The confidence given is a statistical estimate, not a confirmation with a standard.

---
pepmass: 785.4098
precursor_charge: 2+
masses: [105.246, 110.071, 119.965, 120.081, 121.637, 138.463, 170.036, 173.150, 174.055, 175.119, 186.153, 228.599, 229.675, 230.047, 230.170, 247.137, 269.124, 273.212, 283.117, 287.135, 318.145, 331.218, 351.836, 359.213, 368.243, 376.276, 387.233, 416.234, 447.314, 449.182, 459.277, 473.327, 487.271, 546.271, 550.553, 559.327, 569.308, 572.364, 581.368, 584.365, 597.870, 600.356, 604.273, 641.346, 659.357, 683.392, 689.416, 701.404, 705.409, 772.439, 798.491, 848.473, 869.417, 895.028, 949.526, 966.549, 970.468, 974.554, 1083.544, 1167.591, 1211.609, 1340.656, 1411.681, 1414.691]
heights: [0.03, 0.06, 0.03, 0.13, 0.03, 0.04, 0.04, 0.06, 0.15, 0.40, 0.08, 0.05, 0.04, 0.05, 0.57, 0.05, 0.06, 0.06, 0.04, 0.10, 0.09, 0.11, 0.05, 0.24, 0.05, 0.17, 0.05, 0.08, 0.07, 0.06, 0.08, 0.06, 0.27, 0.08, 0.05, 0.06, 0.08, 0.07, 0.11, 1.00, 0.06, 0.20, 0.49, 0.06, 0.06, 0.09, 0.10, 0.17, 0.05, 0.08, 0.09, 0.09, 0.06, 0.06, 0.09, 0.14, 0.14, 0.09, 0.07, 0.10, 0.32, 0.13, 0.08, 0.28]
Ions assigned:
175.119  y1 +R
869.417  y6
970.468  y7 +T
1083.544  y8 +I
1211.609  y10 +GA
359.213  b1 +(tmt)-E
416.234  b2 +G
487.271  b3 +A
600.356  b4 +I
701.404  b5 +T
848.473  b6 +F
949.526  b7 +T
1167.591  b8 +W(diox)
287.135  y2-NH3
604.273  y4-NH3
683.392  b5-H2O
331.218  a1
459.277  a3
572.364  a4
318.145  int(W(diox)V)
120.081  immonium F
230.170  cleaved tag
Sequence: (tmt)-EGAITFTW(diox)VER (90%)
Modified residues: a TMT 6/10/11-plex tag on the N-terminus and dioxidation on W8 | Matched intensity: 49% | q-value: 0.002 | From protein: Signal transducer and activator of transcription (STAT1, A0A8C0SP80) | Position in protein: 609-619 | Measured neutral mass: 1568.805 Da

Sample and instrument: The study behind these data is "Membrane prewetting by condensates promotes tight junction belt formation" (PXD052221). Taxon: Canis lupus familiaris. Digestion was done with trypsin. MS/MS acquired on Orbitrap Fusion Lumos.